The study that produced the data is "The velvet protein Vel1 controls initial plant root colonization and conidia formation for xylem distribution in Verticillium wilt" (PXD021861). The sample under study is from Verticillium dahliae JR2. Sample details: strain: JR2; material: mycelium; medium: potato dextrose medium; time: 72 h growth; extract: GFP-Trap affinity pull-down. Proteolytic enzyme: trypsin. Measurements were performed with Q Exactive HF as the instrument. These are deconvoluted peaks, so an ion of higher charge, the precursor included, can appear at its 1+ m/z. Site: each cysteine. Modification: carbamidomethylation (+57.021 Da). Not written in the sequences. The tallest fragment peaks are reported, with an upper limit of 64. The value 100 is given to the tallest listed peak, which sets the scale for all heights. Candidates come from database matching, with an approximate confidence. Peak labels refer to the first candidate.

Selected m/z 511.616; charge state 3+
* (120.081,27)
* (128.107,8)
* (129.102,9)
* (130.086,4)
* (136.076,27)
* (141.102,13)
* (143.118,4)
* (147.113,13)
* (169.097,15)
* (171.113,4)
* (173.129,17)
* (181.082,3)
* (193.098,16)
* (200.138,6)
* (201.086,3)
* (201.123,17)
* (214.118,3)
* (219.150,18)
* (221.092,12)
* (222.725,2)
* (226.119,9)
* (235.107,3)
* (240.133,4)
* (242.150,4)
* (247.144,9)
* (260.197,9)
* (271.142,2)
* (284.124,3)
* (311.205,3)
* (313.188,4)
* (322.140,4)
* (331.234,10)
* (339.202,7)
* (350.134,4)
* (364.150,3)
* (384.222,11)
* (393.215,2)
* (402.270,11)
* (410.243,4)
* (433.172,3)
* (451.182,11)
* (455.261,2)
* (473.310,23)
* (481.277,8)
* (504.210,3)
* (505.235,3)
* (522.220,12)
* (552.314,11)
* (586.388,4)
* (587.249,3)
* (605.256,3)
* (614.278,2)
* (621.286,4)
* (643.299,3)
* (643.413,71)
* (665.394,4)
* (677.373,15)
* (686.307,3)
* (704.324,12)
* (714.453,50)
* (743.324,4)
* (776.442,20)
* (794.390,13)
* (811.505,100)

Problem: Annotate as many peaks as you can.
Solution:
147.113: y1 +K
260.197: y2 +L
331.234: y3 +A
402.270: y4 +A
473.310: y5 +A
586.388: y6 +L
643.413: y7 +G
714.453: y8 +A
811.505: y9 +P
201.123: b2 +VT
621.286: b6
129.102: y1-H2O
130.086: y1-NH3
240.133: b3-H2O
704.324: b7-H2O
173.129: a2
141.102: internal PA-CO
143.118: internal GL-CO
169.097: internal PA
171.113: internal GL
193.098: internal GY-CO
201.086: internal EA
214.118: internal AAA
221.092: internal GY
226.119: internal PAG
242.150: internal AGL
313.188: internal AGLA
322.140: internal TGY
339.202: internal PAGL
350.134: internal GYE
364.150: internal YEA
451.182: internal TGYE
481.277: internal PAGLAA
136.076: immonium Y

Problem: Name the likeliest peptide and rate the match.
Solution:
1. VTGYEATPAGLAAALK, probability 99%

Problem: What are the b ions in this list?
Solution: b2 and b6.

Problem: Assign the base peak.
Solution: The peak at m/z 811.505 comes from y9, that is, the last 9 residues (PAGLAAALK), charge 1+.

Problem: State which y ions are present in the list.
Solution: y1, y2, y3, y4, y5, y6, y7, y8 and y9.